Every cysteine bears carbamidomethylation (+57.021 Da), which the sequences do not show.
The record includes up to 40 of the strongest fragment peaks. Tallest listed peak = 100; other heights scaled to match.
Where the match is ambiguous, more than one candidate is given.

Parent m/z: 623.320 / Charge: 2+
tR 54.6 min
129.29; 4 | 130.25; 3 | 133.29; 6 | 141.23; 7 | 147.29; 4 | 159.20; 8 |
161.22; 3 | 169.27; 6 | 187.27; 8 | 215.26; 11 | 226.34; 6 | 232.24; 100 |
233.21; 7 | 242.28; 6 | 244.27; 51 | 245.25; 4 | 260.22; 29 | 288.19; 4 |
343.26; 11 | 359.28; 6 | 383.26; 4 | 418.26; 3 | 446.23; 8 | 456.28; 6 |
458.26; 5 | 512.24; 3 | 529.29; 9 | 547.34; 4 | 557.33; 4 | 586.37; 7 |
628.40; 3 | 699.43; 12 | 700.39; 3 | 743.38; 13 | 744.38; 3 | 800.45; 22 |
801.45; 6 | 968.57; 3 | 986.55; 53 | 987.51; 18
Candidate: CVWTLQVDPK
Confidence: 99%
Formula: C56H88N14O16S; Monoisotopic mass: 1244.6223 Da; Observed mass: 1244.625 Da; Residues the ladder does not order: C1-V2
Ion assignments:
| m/z | ion |
|---|---|
| 232.24 | a2 |
| 986.55 | y8 |
| 244.27 | y2 |
| 260.22 | b2 |
| 800.45 | y7 |
| 987.51 | y8 isotope |
| 699.43 | y6 |
| 529.29 | b4-H2O |
| 159.20 | immonium W |
| 446.23 | b3 |
| 586.37 | y5 |
| 359.28 | y3 |
| 242.28 | b2-H2O |
| 801.45 | y7 isotope |
| 458.26 | y4 |
| 547.34 | b4 |
| 147.29 | y1 |
| 968.57 | y8-H2O |
| 418.26 | a3 |
| 700.39 | y6 isotope |

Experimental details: Species of origin: Sus scrofa domesticus. Sample conditions: strain: Duroc; material: seminal plasma extracellular vesicles; method: nano-LC C18, Orbitrap Fusion Lumos, positive mode, data-dependent acquisition. The proteins underwent trypsin digestion. Fragmentation by HCD. Fragment tolerance: 0.5 m/z.